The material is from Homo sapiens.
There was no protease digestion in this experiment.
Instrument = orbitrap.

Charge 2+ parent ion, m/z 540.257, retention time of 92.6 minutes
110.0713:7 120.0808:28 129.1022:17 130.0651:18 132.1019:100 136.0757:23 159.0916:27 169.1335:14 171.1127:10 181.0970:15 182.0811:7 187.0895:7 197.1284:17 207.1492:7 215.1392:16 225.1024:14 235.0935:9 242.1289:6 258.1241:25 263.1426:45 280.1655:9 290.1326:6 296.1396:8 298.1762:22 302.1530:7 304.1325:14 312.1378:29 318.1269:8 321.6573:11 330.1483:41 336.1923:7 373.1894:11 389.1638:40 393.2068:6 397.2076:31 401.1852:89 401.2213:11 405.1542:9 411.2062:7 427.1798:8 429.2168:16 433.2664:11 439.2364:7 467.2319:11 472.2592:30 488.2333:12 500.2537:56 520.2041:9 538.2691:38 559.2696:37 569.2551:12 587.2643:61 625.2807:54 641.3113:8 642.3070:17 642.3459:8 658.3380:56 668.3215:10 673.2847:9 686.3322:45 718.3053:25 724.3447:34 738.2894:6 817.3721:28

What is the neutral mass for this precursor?
Neutral mass = 2 × (m/z − 1.00728) = 1078.499 Da.

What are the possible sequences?
VPTMAWMML - 99%

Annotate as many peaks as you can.
132.1019 -> y1 | 401.1852 -> PTMA internal | 587.2643 -> PTMAW internal | 500.2537 -> b5 | 658.3380 -> a6 | 263.1426 -> y2 | 686.3322 -> b6 | 330.1483 -> PTM internal | 389.1638 -> MAW internal | 472.2592 -> a5 | 312.1378 -> PTM-18 internal | 817.3721 -> b7 | 159.0916 -> imm(W) | 718.3053 -> PTMAWM internal | 298.1762 -> b3 | 197.1284 -> b2 | 429.2168 -> b4 | 304.1325 -> TMA internal | 169.1335 -> a2 | 401.2213 -> a4 | 668.3215 -> b6-18 | 520.2041 -> MAWM internal | 280.1655 -> b3-18 | 411.2062 -> b4-18

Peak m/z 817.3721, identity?
m/z 817.3721 corresponds to b7, i.e. the first 7 residues (VPTMAWM), charge 1+.

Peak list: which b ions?
b2, b3, b4, b5, b6 and b7.